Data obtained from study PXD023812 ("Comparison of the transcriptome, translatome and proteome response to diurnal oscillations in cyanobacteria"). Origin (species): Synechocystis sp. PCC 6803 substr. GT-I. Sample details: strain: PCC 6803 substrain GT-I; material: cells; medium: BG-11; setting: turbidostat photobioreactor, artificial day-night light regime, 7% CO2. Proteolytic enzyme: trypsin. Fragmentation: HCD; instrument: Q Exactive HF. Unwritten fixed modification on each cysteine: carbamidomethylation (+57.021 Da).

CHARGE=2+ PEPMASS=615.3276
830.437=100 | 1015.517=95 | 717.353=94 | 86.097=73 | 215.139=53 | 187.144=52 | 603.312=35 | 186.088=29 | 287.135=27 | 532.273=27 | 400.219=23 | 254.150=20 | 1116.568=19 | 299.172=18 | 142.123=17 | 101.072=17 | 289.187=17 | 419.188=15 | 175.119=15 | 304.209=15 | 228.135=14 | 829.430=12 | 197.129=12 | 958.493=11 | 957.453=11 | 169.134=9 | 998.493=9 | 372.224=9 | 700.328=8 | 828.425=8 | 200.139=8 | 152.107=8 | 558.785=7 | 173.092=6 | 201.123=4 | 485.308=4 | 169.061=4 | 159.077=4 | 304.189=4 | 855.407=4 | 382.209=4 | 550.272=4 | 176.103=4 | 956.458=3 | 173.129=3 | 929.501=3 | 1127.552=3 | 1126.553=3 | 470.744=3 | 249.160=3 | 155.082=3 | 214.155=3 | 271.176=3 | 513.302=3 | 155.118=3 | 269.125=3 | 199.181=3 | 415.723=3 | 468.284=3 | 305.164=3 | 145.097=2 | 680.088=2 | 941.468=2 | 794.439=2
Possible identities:
1) LTGQINALDER - 0.99
Chemical formula: C51H88N16O19
Theoretical neutral mass: 1228.6412 Da
Precursor mass error: -0.4 ppm
Backbone bonds with an ion: 9 of 10
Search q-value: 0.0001
Observed mass: 1228.641 Da
Explained peaks:
  830.437 y7
  1015.517 y9
  717.353 y6
  86.097 imm. L/I
  215.139 b2
  187.144 a2
  603.312 y5
  186.088 GQ internal
  287.135 y2-NH3
  532.273 y4
  400.219 b4
  254.150 b3-H2O
  1116.568 y10
  299.172 GQI internal
  101.072 imm. Q
  419.188 y3
  175.119 y1
  228.135 IN internal
  197.129 b2-H2O
  958.493 y8
  998.493 y9-NH3
  372.224 a4
  700.328 y6-NH3
  200.139 IN-CO internal
  558.785 y10 2+
  485.308 a5
  159.077 TG internal
  382.209 b4-H2O
  550.272 y10-NH3 2+
  470.744 y8-H2O 2+
  513.302 b5
  415.723 y7 2+
  941.468 y8-NH3
  794.439 b8-NH3